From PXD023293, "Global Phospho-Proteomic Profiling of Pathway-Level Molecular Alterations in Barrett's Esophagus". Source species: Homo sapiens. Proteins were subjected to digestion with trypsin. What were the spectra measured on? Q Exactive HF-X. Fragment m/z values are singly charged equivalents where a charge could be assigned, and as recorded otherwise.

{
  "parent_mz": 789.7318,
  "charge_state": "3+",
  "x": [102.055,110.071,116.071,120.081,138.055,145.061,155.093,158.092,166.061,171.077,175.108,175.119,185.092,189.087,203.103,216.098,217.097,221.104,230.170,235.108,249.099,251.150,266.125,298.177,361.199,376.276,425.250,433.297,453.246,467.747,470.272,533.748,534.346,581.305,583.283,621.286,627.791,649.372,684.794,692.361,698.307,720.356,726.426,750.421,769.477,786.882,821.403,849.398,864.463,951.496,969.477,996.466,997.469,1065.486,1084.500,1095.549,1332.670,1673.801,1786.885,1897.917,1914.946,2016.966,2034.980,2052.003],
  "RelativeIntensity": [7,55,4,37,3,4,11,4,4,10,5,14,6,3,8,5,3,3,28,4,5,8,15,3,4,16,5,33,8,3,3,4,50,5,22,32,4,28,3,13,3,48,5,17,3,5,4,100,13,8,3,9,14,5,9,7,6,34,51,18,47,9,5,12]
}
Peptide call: TTIHQLTMQK[TMT6plex]EEDTSGYR
Conf.: almost certain
Mods: a TMT 6/10/11-plex tag on K10 | Molecular formula: C97[13C]4H164N27[15N]O35S | Monoisotopic mass: 2366.1739 Da | Matched intensity: 38% | Backbone bonds with an ion: 9 of 17 | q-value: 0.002 | Protein: Desmoplakin (DSP, P15924) | Protein positions: 1375-1392 | Neutral mass: 2366.174 Da
Fragment assignments: immonium E 102.06 | immonium H 110.07 | y1-NH3 158.09 | a2 175.11 | y1 175.12 | b2-H2O 185.09 | b2 203.10 | intact tag 230.17 | b3-H2O 298.18 | a4 425.25 | b4 453.25 | b5 581.31 | y5 583.28 | y6 698.31 | y11²⁺ 786.88 | y12 1673.80 | y13 1786.89 | y14-NH3 1897.92 | y14 1914.95 | y15-NH3 2034.98 | y15 2052.00